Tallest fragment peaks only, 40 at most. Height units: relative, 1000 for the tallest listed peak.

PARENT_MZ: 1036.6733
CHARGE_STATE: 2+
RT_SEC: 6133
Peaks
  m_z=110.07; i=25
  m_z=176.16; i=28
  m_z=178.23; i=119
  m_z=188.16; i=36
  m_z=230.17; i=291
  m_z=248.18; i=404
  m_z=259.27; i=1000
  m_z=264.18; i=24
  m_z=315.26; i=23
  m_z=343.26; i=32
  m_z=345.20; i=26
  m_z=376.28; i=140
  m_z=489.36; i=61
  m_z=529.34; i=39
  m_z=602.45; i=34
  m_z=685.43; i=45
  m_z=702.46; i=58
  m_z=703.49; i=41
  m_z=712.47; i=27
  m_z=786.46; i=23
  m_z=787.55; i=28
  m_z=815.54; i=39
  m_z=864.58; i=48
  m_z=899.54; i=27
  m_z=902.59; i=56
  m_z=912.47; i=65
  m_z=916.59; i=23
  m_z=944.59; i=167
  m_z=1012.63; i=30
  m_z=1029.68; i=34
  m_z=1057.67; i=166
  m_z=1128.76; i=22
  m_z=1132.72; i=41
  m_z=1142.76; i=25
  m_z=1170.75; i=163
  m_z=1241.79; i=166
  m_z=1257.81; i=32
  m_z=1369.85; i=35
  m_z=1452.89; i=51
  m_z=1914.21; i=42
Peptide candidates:
1. (tmt)-DK(tmt)LELIAQTLLK(tmt) [0.99]
Modifications: a TMT 6/10/11-plex tag on the N-terminus, a TMT 6/10/11-plex tag on K2 and a TMT 6/10/11-plex tag on K12; Elemental formula: C87[13C]12H173N18[15N]3O25; Calculated monoisotopic mass: 2071.3225 Da; Precursor mass error: +4.6 ppm; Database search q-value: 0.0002; Species: Bacillus subtilis; Neutral mass: 2071.332 Da
Peak assignments: tag ion = 230.17, b4+ = 944.59, b7+ = 1241.79, b5+ = 1057.67, b6+ = 1170.75, y1+ = 376.28, y2+ = 489.36, b2+ = 702.46, y6+ = 902.59, b9-H2O+ = 1452.89, y11++ = 864.58, b8++ = 685.43, y4+ = 703.49, b3+ = 815.54, b8+ = 1369.85, y3+ = 602.45, a5+ = 1029.68, y9+ = 1257.81, a3+ = 787.55, b1+ = 345.20, a6+ = 1142.76, a4+ = 916.59, y8+ = 1128.76

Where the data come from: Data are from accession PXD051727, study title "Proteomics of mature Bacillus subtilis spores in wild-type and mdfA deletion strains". Biological source: Bacillus subtilis PY79. Sample conditions: strain: PY79; material: mature spores; extract: high pH reversed-phase peptide fraction; fraction: 8. Digested with trypsin. Mass spectrometer used: Orbitrap Fusion.